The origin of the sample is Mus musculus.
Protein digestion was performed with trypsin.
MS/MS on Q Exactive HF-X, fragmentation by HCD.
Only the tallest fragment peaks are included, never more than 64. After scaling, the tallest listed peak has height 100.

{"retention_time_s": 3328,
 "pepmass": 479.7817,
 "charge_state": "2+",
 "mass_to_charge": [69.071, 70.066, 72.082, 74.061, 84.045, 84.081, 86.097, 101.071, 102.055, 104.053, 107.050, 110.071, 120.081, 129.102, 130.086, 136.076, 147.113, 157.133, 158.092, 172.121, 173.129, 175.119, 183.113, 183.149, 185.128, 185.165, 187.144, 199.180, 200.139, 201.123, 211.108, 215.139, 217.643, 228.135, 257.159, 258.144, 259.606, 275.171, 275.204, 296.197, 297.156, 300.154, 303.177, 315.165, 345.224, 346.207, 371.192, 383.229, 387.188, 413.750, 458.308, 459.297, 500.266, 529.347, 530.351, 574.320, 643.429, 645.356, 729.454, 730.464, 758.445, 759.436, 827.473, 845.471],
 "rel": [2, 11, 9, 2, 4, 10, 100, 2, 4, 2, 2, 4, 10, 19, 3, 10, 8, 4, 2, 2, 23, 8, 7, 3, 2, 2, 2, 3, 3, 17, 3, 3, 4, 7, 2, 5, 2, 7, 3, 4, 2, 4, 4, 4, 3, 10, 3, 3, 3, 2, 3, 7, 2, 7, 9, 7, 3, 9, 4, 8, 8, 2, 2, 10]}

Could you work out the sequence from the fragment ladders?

The 2+ precursor at m/z 479.7817 corresponds to a neutral mass of 957.549 Da.

y ions read from the C-terminal end; the starting point is water plus a proton (19.018):
y1 147.113: +128.095 = K
y2 275.171: +128.058 = Q
y3 346.207: +71.036 = A
y4 459.297: +113.090 = L/I
y5 574.320: +115.023 = D
y6 645.356: +71.036 = A
y7 758.445: +113.089 = L/I
y8 845.471: +87.026 = S
The last y ion falls 113.09 short of MH+, which corresponds to L/I

For the b series, read from the N-terminus and start from a proton (1.007):
b2 201.123: +200.116 = a gap consistent with L/I + S, or T + V
b ion 500.266: +299.143 = residues left unassigned

Calculated mass 957.549 Da; matched peptide ISLADIAQK. These steps cannot tell L from I.

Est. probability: 99%
Assignments: 147.113: y(1)+; 275.171: y(2)+; 346.207: y(3)+; 459.297: y(4)+; 574.320: y(5)+; 645.356: y(6)+; 758.445: y(7)+; 845.471: y(8)+; 201.123: b(2)+; 500.266: b(5)+; 129.102: y(1)-H2O+; 130.086: y(1)-NH3+; 257.159: y(2)-H2O+; 258.144: y(2)-NH3+; 827.473: y(8)-H2O+; 183.113: b(2)-H2O+; 296.197: b(3)-H2O+; 173.129: a(2)+; 157.133: int(LA-CO); 185.128: int(LA); 300.154: int(LAD); 371.192: int(ADIA); 387.188: int(SLAD); 84.045: imm Q-NH3; 84.081: imm K-NH3; 86.097: imm L/I; 101.071: imm Q
Probable co-eluting peptide: LNSLAIGLR/2 at m/z 478.80, with 175.119: y(1)+; 228.135: b(2)+; 315.165: b(3)+; 345.224: y(3)+; 458.308: y(4)+; 529.347: y(5)+